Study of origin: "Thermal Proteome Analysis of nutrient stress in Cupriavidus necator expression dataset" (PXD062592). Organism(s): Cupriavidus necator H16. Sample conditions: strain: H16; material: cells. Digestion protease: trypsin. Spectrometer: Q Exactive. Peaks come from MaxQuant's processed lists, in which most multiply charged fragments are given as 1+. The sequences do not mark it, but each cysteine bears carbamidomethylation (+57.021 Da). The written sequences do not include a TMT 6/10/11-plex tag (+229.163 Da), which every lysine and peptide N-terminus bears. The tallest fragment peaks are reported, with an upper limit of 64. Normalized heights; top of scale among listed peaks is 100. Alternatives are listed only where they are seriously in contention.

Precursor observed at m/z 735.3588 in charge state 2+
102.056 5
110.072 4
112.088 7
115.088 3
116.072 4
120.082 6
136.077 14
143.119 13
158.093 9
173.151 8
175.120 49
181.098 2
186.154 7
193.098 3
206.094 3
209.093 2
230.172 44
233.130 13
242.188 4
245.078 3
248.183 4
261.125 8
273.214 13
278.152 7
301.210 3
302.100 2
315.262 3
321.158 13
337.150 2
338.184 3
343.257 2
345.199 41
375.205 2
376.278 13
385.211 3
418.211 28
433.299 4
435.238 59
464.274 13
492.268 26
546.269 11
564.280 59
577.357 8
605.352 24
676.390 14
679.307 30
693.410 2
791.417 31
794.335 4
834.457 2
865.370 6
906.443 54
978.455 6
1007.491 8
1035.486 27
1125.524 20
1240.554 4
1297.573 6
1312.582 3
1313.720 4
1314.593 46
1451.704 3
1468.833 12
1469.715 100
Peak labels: 102.056 imm(E), 112.088 imm(R-NH3), 120.082 imm(F), 136.077 imm(Y), 158.093 y1-NH3, 175.120 y1, 230.172 tag ion, 233.130 internal-PY-CO, 245.078 internal-DE, 261.125 internal-PY, 302.100 internal-ADD, 321.158 y2-NH3, 338.184 y2, 345.199 b1, 418.211 y3-NH3, 435.238 y3, 464.274 a2, 492.268 b2, 546.269 y4-H2O, 564.280 y4, 577.357 a3, 605.352 b3, 676.390 b4, 679.307 y5, 791.417 b5, 794.335 y6, 865.370 y7, 906.443 b6, 978.455 y8, 1007.491 a7, 1035.486 b7, 1125.524 y9, 1469.715 p
Best candidate: DFLADDEPYR
Probability correct: 0.99
Elemental formula: C63[13C]4H97N14[15N]O22
Calculated mass: 1468.7037 Da
Error: -0.5 ppm
Intensity explained: 80%
Bond coverage: 9 of 9
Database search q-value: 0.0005
Protein: Glutathione S-transferase (H16_A0252, Q0KF17)
Location: 210-219
Taxon: Cupriavidus necator
Order taken from the database: none